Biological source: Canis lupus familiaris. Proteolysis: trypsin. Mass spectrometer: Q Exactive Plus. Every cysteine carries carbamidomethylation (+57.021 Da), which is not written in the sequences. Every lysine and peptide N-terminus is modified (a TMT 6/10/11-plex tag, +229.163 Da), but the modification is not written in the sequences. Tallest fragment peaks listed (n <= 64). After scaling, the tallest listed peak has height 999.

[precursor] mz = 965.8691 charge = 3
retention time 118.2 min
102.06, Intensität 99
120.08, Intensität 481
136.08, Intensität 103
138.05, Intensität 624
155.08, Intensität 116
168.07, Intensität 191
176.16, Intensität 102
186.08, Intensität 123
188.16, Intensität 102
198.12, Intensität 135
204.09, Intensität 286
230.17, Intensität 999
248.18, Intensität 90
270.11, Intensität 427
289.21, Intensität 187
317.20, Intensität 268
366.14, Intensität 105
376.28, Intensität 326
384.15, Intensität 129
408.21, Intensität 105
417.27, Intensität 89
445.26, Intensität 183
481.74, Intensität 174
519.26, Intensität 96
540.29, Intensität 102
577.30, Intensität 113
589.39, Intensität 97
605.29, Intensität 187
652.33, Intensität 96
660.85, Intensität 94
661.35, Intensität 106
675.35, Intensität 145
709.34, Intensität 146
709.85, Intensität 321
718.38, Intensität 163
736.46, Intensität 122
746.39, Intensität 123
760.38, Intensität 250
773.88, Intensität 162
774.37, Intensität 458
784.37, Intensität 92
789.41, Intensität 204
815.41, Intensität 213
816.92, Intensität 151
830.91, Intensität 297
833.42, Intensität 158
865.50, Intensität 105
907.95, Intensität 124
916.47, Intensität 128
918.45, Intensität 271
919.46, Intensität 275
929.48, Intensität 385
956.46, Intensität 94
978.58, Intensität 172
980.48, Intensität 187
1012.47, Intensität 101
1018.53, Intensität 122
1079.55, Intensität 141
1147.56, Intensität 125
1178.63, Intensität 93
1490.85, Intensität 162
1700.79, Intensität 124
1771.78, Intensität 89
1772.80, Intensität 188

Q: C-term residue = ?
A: Lysine [K].

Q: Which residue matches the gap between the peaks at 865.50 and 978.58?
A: The interval measures 113.08 and matches leucine or isoleucine (L/I), residue mass 113.08.

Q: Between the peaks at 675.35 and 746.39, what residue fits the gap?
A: Spacing 71.04 -> alanine (A), residue mass 71.04.

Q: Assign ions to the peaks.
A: y1 at 376.28, y3 at 589.39, y4 at 736.46, y5 at 865.50, y6 at 978.58, y12 at 1490.85, b1 at 317.20, b3 at 519.26, b5 at 675.35, b6 at 746.39, b7 at 833.42, b8 at 980.48, b9 at 1079.55, b10 at 1178.63, b7-H2O at 815.41, a1 at 289.21, immonium E at 102.06, immonium F at 120.08, tag ion at 230.17

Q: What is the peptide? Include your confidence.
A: SSDGVASFVVNLPSGATVLEFNVK
Match confidence: high